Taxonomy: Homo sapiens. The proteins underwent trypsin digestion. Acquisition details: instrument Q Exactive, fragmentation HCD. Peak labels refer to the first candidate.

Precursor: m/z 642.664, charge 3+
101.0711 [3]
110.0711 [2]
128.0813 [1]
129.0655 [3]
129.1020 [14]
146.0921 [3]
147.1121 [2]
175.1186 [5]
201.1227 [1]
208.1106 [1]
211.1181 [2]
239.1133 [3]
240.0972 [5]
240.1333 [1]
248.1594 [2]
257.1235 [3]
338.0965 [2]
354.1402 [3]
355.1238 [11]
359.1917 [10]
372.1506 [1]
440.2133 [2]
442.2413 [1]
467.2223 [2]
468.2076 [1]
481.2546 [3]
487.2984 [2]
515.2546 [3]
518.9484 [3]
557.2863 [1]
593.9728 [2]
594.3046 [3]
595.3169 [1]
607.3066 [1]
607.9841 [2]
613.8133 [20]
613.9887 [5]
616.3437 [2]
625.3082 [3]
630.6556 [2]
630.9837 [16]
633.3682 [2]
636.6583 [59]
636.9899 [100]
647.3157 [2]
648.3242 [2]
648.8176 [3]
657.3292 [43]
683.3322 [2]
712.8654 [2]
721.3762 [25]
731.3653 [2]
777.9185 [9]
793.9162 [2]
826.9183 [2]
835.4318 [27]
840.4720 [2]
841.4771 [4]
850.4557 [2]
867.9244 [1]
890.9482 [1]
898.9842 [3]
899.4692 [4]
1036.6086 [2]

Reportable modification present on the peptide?
Negative.

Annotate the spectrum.
175.1186 [y1] | 487.2984 [y5] | 616.3437 [y6] | 731.3653 [y7] | 613.8133 [y11++] | 657.3292 [y12++] | 721.3762 [y13++] | 777.9185 [y14++] | 518.9484 [y14+++] | 835.4318 [y15++] | 557.2863 [y15+++] | 899.4692 [y16++] | 257.1235 [b2] | 372.1506 [b3] | 648.3242 [y12-H2O++] | 648.8176 [y12-NH3++] | 712.8654 [y13-NH3++] | 826.9183 [y15-NH3++] | 890.9482 [y16-NH3++] | 239.1133 [b2-H2O] | 240.0972 [b2-NH3] | 354.1402 [b3-H2O] | 355.1238 [b3-NH3] | 467.2223 [b4-H2O] | 468.2076 [b4-NH3] | 595.3169 [b5-H2O] | 683.3322 [b6-NH3] | 647.3157 [b11-NH3++] | 867.9244 [b16-NH3++] | 101.0711 [a1] | 636.6583 [prec-H2O+++] | 636.9899 [prec-NH3+++] | 129.0655 [AG internal]

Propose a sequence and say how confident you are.
1. QQDLKSPNQRDEIAGAR - firm, 99%